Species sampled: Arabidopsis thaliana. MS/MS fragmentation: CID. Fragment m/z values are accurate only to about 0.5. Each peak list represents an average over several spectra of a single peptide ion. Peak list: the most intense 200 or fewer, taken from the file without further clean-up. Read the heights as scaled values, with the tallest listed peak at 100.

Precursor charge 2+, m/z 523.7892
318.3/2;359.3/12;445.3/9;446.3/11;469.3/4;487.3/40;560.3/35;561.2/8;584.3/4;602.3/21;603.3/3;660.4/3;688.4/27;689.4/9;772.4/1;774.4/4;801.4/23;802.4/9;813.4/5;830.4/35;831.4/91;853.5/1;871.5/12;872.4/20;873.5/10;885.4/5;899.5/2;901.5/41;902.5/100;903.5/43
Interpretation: [iTRAQ4plex]-ATQN[Deamidated]QLAR
Conf.: 98%
Modified residues: an iTRAQ 4-plex tag on the N-terminus and deamidation on N4
Chemical formula: C40[13C]3H75N14[15N]O15
Matched intensity: 56%
Cleavages seen: 6 of 7
From protein: ATP synthase subunit alpha, chloroplastic (atpA, P56757)
Order not fixed by the main ion series: T2-Q3
Peak labels:
- 359.3: y3
- 445.3: b3
- 469.3: y4-H2O
- 487.3: y4
- 560.3: b4
- 561.2: b4 isotope
- 584.3: y5-H2O
- 602.3: y5
- 603.3: y5 isotope
- 660.4: a5
- 688.4: b5
- 689.4: b5 isotope
- 801.4: b6
- 802.4: b6 isotope
- 813.4: y7-H2O
- 831.4: y7
- 872.4: b7
- 873.5: b7 isotope